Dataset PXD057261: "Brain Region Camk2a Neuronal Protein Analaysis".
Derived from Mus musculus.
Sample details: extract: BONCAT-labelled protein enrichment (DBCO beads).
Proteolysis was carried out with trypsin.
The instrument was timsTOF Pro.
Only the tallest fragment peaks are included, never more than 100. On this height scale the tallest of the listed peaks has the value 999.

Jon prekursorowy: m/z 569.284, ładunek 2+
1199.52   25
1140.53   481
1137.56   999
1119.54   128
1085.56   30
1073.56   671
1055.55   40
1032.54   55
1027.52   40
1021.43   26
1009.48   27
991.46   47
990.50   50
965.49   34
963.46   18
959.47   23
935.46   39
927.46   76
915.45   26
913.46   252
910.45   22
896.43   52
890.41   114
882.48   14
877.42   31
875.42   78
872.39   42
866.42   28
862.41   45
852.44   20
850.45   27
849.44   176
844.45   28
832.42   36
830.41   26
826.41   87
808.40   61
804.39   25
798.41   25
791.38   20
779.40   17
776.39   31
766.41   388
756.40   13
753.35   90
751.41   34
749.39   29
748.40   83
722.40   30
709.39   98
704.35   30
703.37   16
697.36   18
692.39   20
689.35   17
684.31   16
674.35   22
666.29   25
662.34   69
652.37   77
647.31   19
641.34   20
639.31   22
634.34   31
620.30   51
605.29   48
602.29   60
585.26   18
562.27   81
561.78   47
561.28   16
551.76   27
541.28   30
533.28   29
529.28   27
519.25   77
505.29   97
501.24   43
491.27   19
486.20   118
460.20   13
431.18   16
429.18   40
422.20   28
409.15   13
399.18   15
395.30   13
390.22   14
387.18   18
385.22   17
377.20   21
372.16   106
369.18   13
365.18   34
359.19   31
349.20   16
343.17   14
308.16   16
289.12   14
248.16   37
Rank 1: [Gln->pyro-Glu]-QIM[Oxidation]GGFKETK (confidence 99%)
Mods: cyclisation to pyroglutamate on the N-terminus and oxidation on M3
Molecular formula: C50H80N12O16S
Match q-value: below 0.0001
Measured neutral mass: 1136.553 Da
Residues whose order the peaks leave open: Q1-I2
Interpreted peaks: 1137.56 is precursor, 766.41 is y_7, 913.46 is y_8, 486.20 is b_5, 890.41 is b_8, 372.16 is b_3, 709.39 is y_6, 505.29 is y_4, 826.41 is b_8-CH4SO, 748.40 is y_7-H2O, 652.37 is y_5, 927.46 is b_9-CH4SO, 896.43 is y_8-NH3, 991.46 is b_9, 862.41 is a_8, 872.39 is b_8-H2O, 429.18 is b_4, 248.16 is y_2, 359.19 is y_3-H2O, 749.39 is y_7-NH3, 422.20 is b_5-CH4SO, 1009.48 is y_9-NH3, 377.20 is y_3, 963.46 is a_9, 409.15 is M[Oxidation]GGF internal